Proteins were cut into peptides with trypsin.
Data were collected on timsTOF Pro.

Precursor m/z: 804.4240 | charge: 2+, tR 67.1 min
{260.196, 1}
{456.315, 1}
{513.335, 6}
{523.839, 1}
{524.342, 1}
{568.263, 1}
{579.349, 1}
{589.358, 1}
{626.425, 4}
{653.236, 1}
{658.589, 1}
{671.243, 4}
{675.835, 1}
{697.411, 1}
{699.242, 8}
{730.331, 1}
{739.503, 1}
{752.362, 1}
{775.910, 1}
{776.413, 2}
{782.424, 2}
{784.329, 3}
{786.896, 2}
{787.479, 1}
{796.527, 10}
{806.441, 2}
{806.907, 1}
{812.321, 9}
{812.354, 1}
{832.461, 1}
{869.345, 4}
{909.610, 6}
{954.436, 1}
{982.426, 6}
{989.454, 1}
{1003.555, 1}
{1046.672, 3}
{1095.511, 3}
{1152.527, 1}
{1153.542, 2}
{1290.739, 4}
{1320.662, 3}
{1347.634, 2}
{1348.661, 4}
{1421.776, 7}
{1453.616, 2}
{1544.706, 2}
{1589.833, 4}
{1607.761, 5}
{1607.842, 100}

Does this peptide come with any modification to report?
No, none to report.

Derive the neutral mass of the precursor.
Neutral mass = 2 × (m/z − 1.00728) = 1606.833 Da.

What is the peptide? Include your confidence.
GEMDEHLGILGPVIK
Match confidence: 99%

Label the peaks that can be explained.
1607.84 prec, 796.53 y8, 812.32 b7, 699.24 b6, 1421.78 y13, 513.34 y5, 982.43 b9, 909.61 y9, 869.35 b8, 1290.74 y12, 671.24 a6, 626.43 y6, 1348.66 b13, 1095.51 b10, 1320.66 a13, 784.33 a7, 1046.67 y10, 776.41 y14++ iso1, 524.34 y10++ iso1, 775.91 y14++, 260.20 y2, 1152.53 b11, 739.50 y7, 523.84 y10++, 456.32 y4, 579.35 y11-H2O++, 954.44 a9

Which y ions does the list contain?
y2, y4, y5, y6, y7, y8, y9, y10, y12, y13 and y14.